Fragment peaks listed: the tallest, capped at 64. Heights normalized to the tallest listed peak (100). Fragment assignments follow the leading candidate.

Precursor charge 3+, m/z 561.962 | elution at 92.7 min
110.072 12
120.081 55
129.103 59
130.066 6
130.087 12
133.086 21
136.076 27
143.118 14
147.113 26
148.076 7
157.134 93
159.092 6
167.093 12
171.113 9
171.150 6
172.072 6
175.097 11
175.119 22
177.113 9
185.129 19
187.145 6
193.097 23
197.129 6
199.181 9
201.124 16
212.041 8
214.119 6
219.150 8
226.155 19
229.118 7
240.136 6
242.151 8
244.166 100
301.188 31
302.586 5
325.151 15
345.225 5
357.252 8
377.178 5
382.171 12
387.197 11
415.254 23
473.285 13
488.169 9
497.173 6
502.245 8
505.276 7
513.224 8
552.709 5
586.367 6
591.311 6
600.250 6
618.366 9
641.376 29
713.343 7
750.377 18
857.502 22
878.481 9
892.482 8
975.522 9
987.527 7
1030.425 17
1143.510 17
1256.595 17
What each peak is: 244.166 y2, 157.134 a2, 129.103 y1-H2O, 120.081 imm F, 147.113 y1, 185.129 b2, 226.155 y2-H2O, 750.377 y13^2+, 130.087 y1-NH3, 110.072 imm H, 242.151 b3, 357.252 y3, 513.224 internal-GNFH[Carbamidomethyl], 987.527 y9, 591.311 y10^2+
Top hit: ALGNFH[Carbamidomethyl]SLSDDILPK [80%] / ALGNFHSLSD[Carbamidomethyl]DILPK [5%]
Species: Tenebrio molitor | Measured neutral mass: 1682.864 Da

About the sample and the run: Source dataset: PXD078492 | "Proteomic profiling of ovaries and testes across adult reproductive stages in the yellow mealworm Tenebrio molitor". Sampled organism(s): Tenebrio molitor. Sample conditions: material: ovary; time: 1 days post-eclosion. Proteolysis was carried out with trypsin. Measured on Q Exactive HF (HCD).